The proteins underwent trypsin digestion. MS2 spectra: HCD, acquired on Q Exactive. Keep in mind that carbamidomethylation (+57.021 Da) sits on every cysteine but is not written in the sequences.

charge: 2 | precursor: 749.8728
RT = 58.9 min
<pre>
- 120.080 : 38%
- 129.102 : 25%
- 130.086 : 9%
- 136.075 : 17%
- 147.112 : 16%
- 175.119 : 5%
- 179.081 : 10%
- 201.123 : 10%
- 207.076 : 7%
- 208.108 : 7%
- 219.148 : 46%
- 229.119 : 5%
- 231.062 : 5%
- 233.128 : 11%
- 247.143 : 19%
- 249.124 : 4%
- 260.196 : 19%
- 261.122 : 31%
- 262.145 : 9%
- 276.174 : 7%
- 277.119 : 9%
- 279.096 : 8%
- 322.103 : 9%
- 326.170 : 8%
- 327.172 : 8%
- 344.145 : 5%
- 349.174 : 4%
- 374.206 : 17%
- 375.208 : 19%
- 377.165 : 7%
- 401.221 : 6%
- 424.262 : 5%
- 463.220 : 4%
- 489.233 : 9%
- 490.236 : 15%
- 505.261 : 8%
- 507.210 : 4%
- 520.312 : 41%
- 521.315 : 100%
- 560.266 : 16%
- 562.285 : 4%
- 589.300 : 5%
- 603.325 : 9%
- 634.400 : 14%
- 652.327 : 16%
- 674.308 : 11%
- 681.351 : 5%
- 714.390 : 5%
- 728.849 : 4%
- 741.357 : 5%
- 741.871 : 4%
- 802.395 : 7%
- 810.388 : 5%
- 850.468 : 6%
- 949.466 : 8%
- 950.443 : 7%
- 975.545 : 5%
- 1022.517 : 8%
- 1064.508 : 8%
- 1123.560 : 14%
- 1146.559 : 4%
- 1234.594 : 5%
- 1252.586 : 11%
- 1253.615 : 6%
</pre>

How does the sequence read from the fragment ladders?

The precursor ion at m/z 749.8728 carries charge 2+, so its neutral mass is 1497.731 Da.

Take water plus a proton (19.018) as the start and read the y series from the C-terminus:
y1 147.112: +128.094 = K
y3 377.165: +230.053 = maybe D + D
y4 505.261: +128.096 = K
y5 652.327: +147.066 = F
y7 850.468: +198.141 = maybe V + V
y9 1022.517: +172.049 = a gap, perhaps D + G
y10 1123.560: +101.043 = T
y11 1252.586: +129.026 = E
MH+ exceeds the last y ion by 246.15, corresponding to a gap, perhaps F + V

These singly charged ions give only part of the sequence: [246.15 Da]ET[172.049 Da][198.141 Da]FK[230.053 Da]K.

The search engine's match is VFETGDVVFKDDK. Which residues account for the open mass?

Gap 246.15 -> VF (246.137)
Gap 172.049 -> GD (172.048)
Gap 198.141 -> VV (198.137)
Gap 230.053 -> DD (230.054)
Whole peptide: calculated 1497.735 Da, measured 1497.731.

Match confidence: almost certain, 99%
Peak assignments: 147.112 [y(1)], 377.165 [y(3)], 505.261 [y(4)], 652.327 [y(5)], 850.468 [y(7)], 1022.517 [y(9)], 1123.560 [y(10)], 562.285 [y(10) 2+], 1252.586 [y(11)], 247.143 [b(2)], 129.102 [y(1)-H2O], 130.086 [y(1)-NH3], 1234.594 [y(11)-H2O], 219.148 [a(2)], 741.357 [p-NH3 2+], 120.080 [F immonium]